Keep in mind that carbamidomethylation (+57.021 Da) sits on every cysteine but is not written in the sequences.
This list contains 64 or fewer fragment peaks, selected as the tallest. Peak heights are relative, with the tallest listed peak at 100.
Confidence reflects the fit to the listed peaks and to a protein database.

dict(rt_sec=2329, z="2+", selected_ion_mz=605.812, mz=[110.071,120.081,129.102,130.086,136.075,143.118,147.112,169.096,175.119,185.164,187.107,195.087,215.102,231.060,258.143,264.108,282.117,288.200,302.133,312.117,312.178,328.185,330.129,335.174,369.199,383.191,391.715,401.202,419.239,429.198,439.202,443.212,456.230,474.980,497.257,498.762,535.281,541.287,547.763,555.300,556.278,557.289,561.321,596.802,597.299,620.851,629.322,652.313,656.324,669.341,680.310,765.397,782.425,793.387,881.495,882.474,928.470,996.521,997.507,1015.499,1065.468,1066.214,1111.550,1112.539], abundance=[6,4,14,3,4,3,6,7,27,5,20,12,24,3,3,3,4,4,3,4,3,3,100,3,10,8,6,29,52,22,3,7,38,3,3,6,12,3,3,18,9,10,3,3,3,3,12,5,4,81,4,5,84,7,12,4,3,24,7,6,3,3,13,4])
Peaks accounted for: 175.119 = y1 +R; 312.178 = y2 +H; 369.199 = y3 +G; 456.230 = y4 +S; 555.300 = y5 +V; 669.341 = y6 +N; 335.174 = y6++; 782.425 = y7 +I; 391.715 = y7++; 881.495 = y8 +V; 996.521 = y9 +D; 498.762 = y9++; 1111.550 = y10 +D; 556.278 = y10++; 215.102 = b2 +VD; 330.129 = b3 +D; 429.198 = b4 +V; 656.324 = b6 +IN; 439.202 = y4-NH3; 652.313 = y6-NH3; 765.397 = y7-NH3; 547.763 = y10-NH3++; 312.117 = b3-H2O; 187.107 = a2; 302.133 = a3; 401.202 = a4; 596.802 = precursor-H2O++; 597.299 = precursor-NH3++; 231.060 = DD internal; 328.185 = DVI internal; 443.212 = DDVI internal; 110.071 = Imm-H
Sequence: VDDVINVSGHR, likely / VDDVLNVSGHR, long shot
Mass alone cannot separate the I and L versions.
Observed mass: 1209.609 Da
Probably co-isolated: GHSLADPDELR/2 at m/z 605.30, with 195.087 = b2; 282.117 = b3; 288.200 = y2; 629.322 = y5; 928.470 = y8; 1015.499 = y9

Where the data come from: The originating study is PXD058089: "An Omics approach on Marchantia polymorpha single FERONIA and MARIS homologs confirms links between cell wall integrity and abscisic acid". Species sampled: Marchantia polymorpha. The sample: run type: fraction series; material: thallus with rhizoids; pooled conditions: Tak-1, Tak-2, Mpfer-1, Mpmri-1; extract: strong cation exchange fractionation; fraction: SCX fraction 8. Protease used: trypsin. Instrument = Q Exactive Plus; fragmentation = HCD.